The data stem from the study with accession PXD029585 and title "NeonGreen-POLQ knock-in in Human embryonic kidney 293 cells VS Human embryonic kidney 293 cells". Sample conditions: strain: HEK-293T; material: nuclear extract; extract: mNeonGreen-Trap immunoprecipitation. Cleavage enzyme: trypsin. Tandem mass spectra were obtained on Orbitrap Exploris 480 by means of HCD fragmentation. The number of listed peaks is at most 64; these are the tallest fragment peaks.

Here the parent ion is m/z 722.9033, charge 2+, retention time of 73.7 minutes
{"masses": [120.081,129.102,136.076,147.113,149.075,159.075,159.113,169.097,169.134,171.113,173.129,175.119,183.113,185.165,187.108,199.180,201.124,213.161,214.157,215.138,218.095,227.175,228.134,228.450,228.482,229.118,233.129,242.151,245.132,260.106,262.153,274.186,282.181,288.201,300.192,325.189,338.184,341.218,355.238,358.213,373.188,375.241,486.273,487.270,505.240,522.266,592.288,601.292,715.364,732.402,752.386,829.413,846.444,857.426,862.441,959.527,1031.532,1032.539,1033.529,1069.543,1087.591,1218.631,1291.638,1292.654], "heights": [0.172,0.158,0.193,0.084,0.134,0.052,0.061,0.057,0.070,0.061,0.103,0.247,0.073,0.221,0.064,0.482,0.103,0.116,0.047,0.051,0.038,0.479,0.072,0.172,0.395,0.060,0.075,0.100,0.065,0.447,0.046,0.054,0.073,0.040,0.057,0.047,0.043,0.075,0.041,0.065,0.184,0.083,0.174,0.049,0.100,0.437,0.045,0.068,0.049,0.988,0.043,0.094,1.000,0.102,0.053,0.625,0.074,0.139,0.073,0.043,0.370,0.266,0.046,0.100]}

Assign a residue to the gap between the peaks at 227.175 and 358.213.
Observed difference: 131.038. Matching residue: methionine (M). Residue mass: 131.040.

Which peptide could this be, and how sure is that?
1) LLMQINPLPYSR, secure, 99%

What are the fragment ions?
175.119 y(1), 262.153 y(2), 522.266 y(4), 732.402 y(6), 846.444 y(7), 959.527 y(8), 1087.591 y(9), 1218.631 y(10), 227.175 b(2), 358.213 b(3), 486.273 b(4), 505.240 y(4)-17, 829.413 y(7)-17, 199.180 a(2), 228.134 int IN, 242.151 int QI, 245.132 int LM, 260.106 int MQ, 325.189 int INP, 373.188 int LMQ, 136.076 Y immonium

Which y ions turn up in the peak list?
y1, y2, y4, y6, y7, y8, y9 and y10.

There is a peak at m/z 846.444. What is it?
m/z 846.444 is y(7): the last 7 residues (NPLPYSR), charge 1+.

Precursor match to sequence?
The theoretical value, m/z 722.9027, yields a relative error of +0.9 ppm.

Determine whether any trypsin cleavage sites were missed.
It has none.